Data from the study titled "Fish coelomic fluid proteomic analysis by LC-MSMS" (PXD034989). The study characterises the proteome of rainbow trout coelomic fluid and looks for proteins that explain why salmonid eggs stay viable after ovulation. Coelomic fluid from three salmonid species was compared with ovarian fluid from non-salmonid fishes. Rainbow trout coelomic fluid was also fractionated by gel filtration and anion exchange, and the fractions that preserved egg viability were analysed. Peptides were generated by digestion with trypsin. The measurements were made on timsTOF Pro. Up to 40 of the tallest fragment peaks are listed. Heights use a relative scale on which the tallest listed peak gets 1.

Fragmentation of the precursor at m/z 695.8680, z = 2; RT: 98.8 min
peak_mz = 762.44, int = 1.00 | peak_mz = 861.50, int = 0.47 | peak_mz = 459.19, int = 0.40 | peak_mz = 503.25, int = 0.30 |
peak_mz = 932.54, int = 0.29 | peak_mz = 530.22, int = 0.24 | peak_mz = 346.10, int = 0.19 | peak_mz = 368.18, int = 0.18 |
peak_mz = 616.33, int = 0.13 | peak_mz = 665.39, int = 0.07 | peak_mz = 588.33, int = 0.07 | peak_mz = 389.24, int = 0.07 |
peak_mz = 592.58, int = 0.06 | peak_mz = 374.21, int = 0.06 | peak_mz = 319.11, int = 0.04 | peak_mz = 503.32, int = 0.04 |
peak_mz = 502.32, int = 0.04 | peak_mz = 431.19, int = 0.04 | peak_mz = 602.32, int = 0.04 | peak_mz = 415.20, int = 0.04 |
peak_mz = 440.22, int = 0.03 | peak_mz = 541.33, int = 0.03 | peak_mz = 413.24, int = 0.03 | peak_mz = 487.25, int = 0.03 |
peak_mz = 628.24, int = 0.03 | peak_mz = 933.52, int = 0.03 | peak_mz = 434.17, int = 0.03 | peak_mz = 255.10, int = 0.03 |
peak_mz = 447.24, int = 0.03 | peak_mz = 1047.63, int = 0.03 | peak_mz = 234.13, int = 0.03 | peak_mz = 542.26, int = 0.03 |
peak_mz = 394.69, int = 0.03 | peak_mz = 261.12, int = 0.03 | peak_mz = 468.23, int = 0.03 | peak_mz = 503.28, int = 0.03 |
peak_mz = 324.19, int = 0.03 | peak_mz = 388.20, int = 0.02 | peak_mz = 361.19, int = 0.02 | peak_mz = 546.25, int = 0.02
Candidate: (ac)-MSTPAVSC(cam)VIRK
Match probability: 25%
Explained peaks: 459.19 is b4+, 530.22 is b5+, 762.44 is y6+, 861.50 is y7+, 932.54 is y8+